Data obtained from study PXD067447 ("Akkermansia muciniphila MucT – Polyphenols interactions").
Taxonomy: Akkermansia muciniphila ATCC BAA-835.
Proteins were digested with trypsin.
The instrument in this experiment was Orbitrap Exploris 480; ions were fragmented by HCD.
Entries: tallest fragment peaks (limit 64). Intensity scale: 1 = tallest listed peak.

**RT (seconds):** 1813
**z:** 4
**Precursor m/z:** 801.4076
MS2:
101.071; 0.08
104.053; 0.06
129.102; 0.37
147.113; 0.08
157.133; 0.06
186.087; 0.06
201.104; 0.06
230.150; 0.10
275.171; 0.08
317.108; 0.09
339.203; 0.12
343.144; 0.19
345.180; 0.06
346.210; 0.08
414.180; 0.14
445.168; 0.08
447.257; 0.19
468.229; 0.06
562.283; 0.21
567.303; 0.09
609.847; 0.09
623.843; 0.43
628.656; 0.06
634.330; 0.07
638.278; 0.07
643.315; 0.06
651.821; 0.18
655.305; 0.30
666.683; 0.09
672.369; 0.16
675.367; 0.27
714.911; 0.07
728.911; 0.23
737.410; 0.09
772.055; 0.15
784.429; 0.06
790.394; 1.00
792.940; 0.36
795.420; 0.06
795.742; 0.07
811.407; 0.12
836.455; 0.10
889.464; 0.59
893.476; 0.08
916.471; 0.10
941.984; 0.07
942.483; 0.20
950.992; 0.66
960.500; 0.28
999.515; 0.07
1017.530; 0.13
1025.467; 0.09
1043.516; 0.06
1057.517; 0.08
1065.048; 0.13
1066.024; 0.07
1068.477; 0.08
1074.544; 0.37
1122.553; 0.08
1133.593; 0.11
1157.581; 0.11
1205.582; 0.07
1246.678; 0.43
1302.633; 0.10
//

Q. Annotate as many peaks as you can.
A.
| m/z | ion |
|---|---|
| 147.113 | y1 |
| 275.171 | y2 |
| 346.210 | y3 |
| 447.257 | y4 |
| 562.283 | y5 |
| 675.367 | y6 |
| 790.394 | y7 |
| 889.464 | y8 |
| 960.500 | y9 |
| 1074.544 | y10 |
| 1205.582 | y11 |
| 1302.633 | y12 |
| 651.821 | y12^2 |
| 230.150 | b2 |
| 345.180 | b3 |
| 1133.593 | b9 |
| 567.303 | b9^2 |
| 1246.678 | b10 |
| 623.843 | b10^2 |
| 672.369 | b11^2 |
| 728.911 | b12^2 |
| 792.940 | b13^2 |
| 836.455 | b14^2 |
| 893.476 | b15^2 |
| 950.992 | b16^2 |
| 634.330 | b16^3 |
| 999.515 | b17^2 |
| 666.683 | b17^3 |
| 1065.048 | b18^2 |
| 1157.581 | b20^2 |
| 772.055 | b20^3 |
| 129.102 | y1-18 |
| 942.483 | y9-18 |
| 1057.517 | y10-17 |
| 784.429 | b13-17^2 |
| 941.984 | b16-18^2 |
| 186.087 | internal NA |
| 317.108 | internal SND |
| 339.203 | internal PLQ |
| 343.144 | internal PMN |
| 414.180 | internal PMNA |
| 445.168 | internal QSND |
| 655.305 | internal PLQSND |
| 101.071 | Imm-Q |
| 104.053 | Imm-M |

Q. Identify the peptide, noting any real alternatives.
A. TKDYVIRQELPLQSNDPMNAVDLDTAQK
Est. probability: 0.99

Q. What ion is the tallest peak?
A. The peak at m/z 790.394 belongs to y7, i.e. the last 7 residues (DLDTAQK), charge 1+.